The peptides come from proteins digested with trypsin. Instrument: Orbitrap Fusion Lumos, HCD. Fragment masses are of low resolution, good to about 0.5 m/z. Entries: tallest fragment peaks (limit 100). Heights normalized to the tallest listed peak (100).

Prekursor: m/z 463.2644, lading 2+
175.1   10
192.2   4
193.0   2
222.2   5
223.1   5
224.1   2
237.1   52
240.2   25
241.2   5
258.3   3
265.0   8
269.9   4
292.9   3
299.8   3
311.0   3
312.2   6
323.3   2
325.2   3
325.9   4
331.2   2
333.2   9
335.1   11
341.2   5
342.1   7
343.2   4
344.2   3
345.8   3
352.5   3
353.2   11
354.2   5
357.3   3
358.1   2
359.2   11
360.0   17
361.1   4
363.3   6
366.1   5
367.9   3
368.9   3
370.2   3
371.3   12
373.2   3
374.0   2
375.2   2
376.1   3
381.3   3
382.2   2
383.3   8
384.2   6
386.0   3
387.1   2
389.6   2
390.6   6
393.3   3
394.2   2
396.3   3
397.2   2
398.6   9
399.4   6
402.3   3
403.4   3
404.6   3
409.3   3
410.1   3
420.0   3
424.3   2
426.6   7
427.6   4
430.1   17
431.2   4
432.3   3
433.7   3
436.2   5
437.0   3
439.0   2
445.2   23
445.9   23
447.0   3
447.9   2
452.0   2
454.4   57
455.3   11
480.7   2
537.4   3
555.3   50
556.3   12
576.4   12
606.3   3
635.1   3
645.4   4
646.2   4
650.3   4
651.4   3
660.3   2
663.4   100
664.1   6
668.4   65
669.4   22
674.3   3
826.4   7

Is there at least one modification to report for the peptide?
The answer is no.

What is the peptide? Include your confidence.
EKLTAAHR, confident, 99%

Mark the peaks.
175.1,y1
312.2,y2
383.3,y3
555.3,y5
668.4,y6
335.1,y6++
371.3,b3
237.1,b4++
537.4,y5-H2O
240.2,b2-H2O
353.2,b3-H2O
556.3,y5 13C
669.4,y6 13C

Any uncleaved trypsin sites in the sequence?
1 (after K2).

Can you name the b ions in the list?
b3 and b4.

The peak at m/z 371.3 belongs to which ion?
m/z 371.3 is labelled b3, which refers to the first 3 residues (EKL), charge 1+.